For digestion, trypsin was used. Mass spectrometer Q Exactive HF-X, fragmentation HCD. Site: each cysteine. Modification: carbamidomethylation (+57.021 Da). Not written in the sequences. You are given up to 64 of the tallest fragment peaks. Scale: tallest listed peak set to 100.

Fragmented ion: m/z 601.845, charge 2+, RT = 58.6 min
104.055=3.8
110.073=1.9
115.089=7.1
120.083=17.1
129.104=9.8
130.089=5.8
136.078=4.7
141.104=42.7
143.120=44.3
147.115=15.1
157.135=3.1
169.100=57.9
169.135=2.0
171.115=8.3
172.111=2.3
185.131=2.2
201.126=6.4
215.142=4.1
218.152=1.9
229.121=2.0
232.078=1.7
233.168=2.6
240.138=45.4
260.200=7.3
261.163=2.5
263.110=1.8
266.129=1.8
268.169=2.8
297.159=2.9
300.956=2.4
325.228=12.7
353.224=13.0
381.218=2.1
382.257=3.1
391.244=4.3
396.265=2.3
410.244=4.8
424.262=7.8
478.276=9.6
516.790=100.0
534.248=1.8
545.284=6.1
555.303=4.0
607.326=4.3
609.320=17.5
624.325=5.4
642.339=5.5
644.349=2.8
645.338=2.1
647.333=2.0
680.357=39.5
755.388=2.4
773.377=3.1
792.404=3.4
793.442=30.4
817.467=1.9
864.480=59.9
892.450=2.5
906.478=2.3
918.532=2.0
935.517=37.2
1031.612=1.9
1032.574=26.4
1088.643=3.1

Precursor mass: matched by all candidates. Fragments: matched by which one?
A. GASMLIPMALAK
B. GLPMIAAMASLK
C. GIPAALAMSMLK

C; GIPAALAMSMLK. In terms of matched b and y ions, the counts are 2 for A, 7 for B and 14 for C.

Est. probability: 0.99
Assigned peaks:
y_1	147.115
y_2	260.200
y_3	391.244
y_4	478.276
y_5	609.320
y_6	680.357
y_7	793.442
y_8	864.480
y_9	935.517
y_10	1032.574
y_10(2+)	516.790
b_2	171.115
b_3	268.169
b_5	410.244
y_1-H2O	129.104
y_1-NH3	130.089
a_2	143.120
internal-PA-CO	141.104
internal-AL-CO	157.135
internal-PA	169.100
internal-AL	185.131
internal-PAA	240.138
internal-IPAA	353.224
internal-PAALA	424.262
internal-PAALAM	555.303
imm. M	104.055